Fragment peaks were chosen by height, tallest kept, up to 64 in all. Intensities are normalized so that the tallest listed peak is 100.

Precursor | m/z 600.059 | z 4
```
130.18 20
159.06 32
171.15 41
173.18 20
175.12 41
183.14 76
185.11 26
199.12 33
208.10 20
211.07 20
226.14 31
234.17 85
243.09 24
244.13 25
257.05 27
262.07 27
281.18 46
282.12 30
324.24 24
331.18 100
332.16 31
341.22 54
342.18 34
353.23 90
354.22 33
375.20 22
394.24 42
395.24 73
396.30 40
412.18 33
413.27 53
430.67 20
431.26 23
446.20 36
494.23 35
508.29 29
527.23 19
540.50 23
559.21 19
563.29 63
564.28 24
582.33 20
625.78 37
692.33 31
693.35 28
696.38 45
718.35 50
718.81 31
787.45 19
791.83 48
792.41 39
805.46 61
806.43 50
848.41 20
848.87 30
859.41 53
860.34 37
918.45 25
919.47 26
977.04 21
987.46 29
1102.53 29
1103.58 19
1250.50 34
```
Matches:
  NFLAANALFWFDKYHIDGVR (firm)
Molecular formula: C115H161N29O28
Theoretical neutral mass: 2396.2066 Da
Intensity explained: 37%
Bonds covered: 13 of 19
Source protein: 1,4-alpha-glucan branching enzyme GlgB (glgB, Q114I1)
Position in protein: 410-429
Protein's organism: Trichodesmium erythraeum
Observed mass: 2396.207 Da
Fragment ions: y3 at 331.18; a2 at 234.17; y7 at 859.41; y11²⁺ at 718.35; y12²⁺ at 791.83; y6 at 696.38; y1 at 175.12; y10²⁺ at 625.78; y7+i at 860.34; y4 or b4 at 446.20; y8²⁺ at 494.23; imm W at 159.06; y13²⁺ at 848.87; y9 at 1102.53; y8 at 987.46; y2-NH3 at 257.05; b2 at 262.07; b2-H2O at 244.13; b3 at 375.20; y7²⁺ at 430.67; y5 at 559.21; y9+i at 1103.58; a8 at 787.45

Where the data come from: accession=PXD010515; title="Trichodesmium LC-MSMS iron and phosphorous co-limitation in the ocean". organism=Trichodesmium erythraeum IMS101. enzyme=trypsin. Instrument: Orbitrap Fusion. Fragments were measured at unit resolution, so match them within 0.5 m/z.